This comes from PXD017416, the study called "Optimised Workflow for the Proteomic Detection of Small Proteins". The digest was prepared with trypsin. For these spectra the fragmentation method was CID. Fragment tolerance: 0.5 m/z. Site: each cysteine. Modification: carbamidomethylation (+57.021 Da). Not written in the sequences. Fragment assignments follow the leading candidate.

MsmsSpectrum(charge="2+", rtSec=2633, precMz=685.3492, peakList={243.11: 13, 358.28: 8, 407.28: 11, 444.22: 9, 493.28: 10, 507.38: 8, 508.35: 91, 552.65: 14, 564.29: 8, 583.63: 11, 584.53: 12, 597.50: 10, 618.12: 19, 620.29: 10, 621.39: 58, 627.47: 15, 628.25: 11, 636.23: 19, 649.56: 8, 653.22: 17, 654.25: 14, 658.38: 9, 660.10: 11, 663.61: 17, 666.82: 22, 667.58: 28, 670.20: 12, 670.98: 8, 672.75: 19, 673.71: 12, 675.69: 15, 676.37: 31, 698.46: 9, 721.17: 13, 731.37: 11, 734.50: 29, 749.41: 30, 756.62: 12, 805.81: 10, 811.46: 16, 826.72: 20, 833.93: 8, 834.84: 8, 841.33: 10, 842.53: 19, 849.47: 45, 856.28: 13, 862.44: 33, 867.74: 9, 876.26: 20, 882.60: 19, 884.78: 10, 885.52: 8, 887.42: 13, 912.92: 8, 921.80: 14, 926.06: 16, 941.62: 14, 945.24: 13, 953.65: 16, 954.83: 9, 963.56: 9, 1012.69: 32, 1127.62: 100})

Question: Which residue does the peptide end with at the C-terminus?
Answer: Lysine, symbol K.

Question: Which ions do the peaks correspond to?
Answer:
y9	1127.62
y4	508.35
y5	621.39
y7	849.47
b7	862.44
y8	1012.69
precursor-H2O(2+)	676.37
b6	749.41
y6	734.50
b5	636.23
b2	243.11
y3	407.28
b6-H2O	731.37
a4	493.28
b8	963.56
y9(2+)	564.29
b3	358.28

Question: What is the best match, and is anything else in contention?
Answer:
#1 LEDYDILTLM[Oxidation]K - 0.99

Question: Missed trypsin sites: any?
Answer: No.

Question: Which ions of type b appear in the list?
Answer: b2, b3, b5, b6, b7 and b8.